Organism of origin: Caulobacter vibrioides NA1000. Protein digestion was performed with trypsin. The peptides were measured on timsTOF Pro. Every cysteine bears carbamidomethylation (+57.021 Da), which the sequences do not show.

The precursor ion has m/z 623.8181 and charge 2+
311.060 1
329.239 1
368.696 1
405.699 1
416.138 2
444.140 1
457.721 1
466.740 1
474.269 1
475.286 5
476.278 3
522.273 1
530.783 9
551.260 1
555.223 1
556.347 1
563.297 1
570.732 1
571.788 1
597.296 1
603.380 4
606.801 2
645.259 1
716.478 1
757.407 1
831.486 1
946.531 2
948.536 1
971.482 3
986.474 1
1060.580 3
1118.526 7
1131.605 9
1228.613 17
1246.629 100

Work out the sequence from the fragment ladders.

Given a precursor m/z of 623.8181 and a charge of 2+, the neutral mass equals 1245.622 Da.

The y ladder begins at 19.018 (water plus a proton) and is read from the C-terminus:
y 475.286: +456.268 = a gap that this step does not resolve
y 603.380: +128.094 = K
y 716.478: +113.098 = L/I
y 831.486: +115.008 = D
y 946.531: +115.045 = D
y 1060.580: +114.049 = N
y 1131.605: +71.025 = A
Going from the last y ion to the whole peptide (MH+): 115.02 = D

b series, N-terminal residue first, counted from a proton (1.007):
b 416.138: +415.131 = a gap that this step does not resolve
b 971.482: +555.344 = a gap that this step does not resolve
Subtract the last b ion from the whole peptide (MH+, less water): 257.14 = a gap, perhaps A + W, or E + K, or R + T

Between the cleavages of b 971.482 and y 475.286, by the precursor mass: 199.13 = a gap, perhaps A + K

Reading, N- to C-terminus: DANDDLK[199.13][257.14] (unresolved stretches are given as masses). Any L could be I.

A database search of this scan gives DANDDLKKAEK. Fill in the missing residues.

199.13 Da is KA, whose residues add up to 199.132.
257.14 Da is EK, whose residues add up to 257.138.
The whole peptide comes to 1245.620 Da, against 1245.622 measured.

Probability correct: 0.99
Annotation: b4 (416.138) | y4 (475.286) | y9-NH3++ (522.273) | y9++ (530.783) | y5 (603.380) | y6 (716.478) | y7 (831.486) | y8 (946.531) | b9 (971.482) | y9 (1060.580) | y10 (1131.605) | p (1246.629)